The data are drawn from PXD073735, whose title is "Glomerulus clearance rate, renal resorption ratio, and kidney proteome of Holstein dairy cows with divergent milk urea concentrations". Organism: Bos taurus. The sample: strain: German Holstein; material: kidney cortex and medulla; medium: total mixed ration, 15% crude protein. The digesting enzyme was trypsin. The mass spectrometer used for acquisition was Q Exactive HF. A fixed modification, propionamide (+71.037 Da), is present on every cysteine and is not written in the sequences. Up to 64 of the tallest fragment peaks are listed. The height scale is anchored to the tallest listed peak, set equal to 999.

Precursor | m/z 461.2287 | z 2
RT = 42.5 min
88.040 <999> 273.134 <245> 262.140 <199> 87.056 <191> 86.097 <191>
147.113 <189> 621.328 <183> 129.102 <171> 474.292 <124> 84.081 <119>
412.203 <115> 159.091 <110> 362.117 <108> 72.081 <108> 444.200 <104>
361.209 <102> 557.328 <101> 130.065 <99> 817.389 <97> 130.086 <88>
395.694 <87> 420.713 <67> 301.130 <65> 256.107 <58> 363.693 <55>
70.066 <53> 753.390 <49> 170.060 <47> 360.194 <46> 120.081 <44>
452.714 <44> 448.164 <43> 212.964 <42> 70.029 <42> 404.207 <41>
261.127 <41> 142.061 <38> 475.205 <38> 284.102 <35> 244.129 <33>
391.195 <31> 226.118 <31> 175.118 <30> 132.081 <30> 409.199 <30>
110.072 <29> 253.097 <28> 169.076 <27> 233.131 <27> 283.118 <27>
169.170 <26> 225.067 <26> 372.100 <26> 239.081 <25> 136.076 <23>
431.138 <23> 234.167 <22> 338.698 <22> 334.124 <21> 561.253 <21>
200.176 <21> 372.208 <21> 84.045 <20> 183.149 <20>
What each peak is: 147.11 is y1, 262.14 is y2, 361.21 is y3, 474.29 is y4, 621.33 is y5, 404.21 is y6++, 301.13 is b2, 448.16 is b3, 561.25 is b4, 129.10 is y1-H2O, 130.09 is y1-NH3, 244.13 is y2-H2O, 557.33 is y5-CH4SO, 372.21 is y6-CH4SO++, 395.69 is y6-NH3++, 283.12 is b2-H2O, 284.10 is b2-NH3, 431.14 is b3-NH3, 87.06 is a1, 273.13 is a2, 452.71 is prec-NH3++, 233.13 is internal-M(ox)L-CO, 261.13 is internal-M(ox)L, 334.12 is internal-WM(ox), 360.19 is internal-M(ox)LV, 72.08 is imm. V, 84.08 is imm. K-NH3, 86.10 is imm. L/I, 88.04 is imm. D, 159.09 is imm. W
ID: NWM(ox)LVDK
Conf.: very strong, 99%
Modified residues: oxidation on M3
Calculated monoisotopic mass: 920.4426 Da
Intensity explained: 71%
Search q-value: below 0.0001
Protein match: Adenosine kinase (ADK, A0AAA9TAD8)
Location: 172-178
Observed mass: 920.443 Da